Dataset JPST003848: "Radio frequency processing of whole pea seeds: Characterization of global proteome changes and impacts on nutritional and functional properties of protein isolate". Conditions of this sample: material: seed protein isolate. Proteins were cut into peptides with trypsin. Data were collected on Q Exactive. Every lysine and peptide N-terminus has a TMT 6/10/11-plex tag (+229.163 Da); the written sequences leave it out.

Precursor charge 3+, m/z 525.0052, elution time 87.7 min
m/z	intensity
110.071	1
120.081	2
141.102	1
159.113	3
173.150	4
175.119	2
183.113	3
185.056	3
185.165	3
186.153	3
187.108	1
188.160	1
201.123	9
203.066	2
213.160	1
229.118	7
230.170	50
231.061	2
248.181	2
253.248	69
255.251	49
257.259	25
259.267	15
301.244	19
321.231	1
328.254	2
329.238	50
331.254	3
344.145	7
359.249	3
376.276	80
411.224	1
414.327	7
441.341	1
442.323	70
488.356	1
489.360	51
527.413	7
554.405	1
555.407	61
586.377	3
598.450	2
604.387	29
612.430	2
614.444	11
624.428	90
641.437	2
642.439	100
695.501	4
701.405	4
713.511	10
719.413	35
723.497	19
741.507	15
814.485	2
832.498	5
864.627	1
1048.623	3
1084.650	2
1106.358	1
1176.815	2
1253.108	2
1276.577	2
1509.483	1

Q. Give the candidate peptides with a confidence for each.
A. VLLSVLDDLK
Chance of being right: 0.99
Competing matches: nothing close

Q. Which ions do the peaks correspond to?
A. 376.276 [y1+], 489.360 [y2+], 604.387 [y3+], 719.413 [y4+], 832.498 [y5+], 329.238 [b1+], 442.323 [b2+], 555.407 [b3+], 642.439 [b4+], 741.507 [b5+], 1084.650 [b8+], 359.249 [y1-NH3+], 586.377 [y3-H2O+], 701.405 [y4-H2O+], 814.485 [y5-H2O+], 624.428 [b4-H2O+], 723.497 [b5-H2O+], 301.244 [a1+], 414.327 [a2+], 527.413 [a3+], 614.444 [a4+], 713.511 [a5+], 159.113 [internal SV-CO], 183.113 [internal LS-H2O], 185.165 [internal VL-CO], 187.108 [internal SV], 201.123 [internal LS], 203.066 [internal DD-CO], 213.160 [internal VL], 229.118 [internal LD], 231.061 [internal DD], 344.145 [internal LDD], 230.170 [cleaved tag]

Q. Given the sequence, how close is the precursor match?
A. Taking 525.0041 as the calculated m/z, the error equals +2.1 ppm.

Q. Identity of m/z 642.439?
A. The ion b4+ accounts for m/z 642.439: the first 4 residues (VLLS), charge 1+.

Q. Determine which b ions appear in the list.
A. b1, b2, b3, b4, b5 and b8.

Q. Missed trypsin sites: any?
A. Count: 0.